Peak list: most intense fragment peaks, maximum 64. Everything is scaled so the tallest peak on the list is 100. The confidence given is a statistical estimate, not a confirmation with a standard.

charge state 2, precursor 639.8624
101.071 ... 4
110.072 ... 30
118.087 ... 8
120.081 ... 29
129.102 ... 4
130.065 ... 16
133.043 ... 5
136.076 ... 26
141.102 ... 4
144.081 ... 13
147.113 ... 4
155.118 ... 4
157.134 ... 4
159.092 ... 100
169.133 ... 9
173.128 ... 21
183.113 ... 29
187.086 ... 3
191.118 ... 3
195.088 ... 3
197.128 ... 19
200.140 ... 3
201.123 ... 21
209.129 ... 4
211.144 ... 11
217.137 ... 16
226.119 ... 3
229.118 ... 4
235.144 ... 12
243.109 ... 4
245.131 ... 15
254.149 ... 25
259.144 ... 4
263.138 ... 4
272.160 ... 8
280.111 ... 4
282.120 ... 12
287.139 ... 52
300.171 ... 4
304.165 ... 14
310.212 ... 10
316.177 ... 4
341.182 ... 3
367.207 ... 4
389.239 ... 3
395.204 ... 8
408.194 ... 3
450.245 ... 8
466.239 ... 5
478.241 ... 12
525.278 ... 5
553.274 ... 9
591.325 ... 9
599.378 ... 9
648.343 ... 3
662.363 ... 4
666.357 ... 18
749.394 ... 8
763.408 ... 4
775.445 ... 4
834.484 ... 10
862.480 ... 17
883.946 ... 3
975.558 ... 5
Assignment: LSALSGHPVIWV
Estimated confidence: almost certain, 98%
Monoisotopic mass: 1277.7132 Da
Precursor mass error: -2.3 ppm
From protein: Transketolase 1 (TKL1, P23254)
Residues: 455-466
Organism: Saccharomyces cerevisiae
What each peak is: 118.087 y1, 304.165 y2, 201.123 b2, 272.160 b3, 666.357 b7, 763.408 b8, 862.480 b9, 975.558 b10, 183.113 b2-H2O, 254.149 b3-H2O, 648.343 b7-H2O, 173.128 a2, 834.484 a9, 169.133 int PV-CO, 195.088 int GH, 197.128 int PV, 282.120 int SGH, 300.171 int IW, 310.212 int PVI, 395.204 int LSGH, 110.072 imm(H), 159.092 imm(W)

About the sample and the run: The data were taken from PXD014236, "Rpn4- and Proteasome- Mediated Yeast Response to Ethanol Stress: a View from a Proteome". The sample derives from Saccharomyces cerevisiae. Sample conditions: medium: YPD. Cleavage enzyme: trypsin. Data acquired on Q Exactive HF.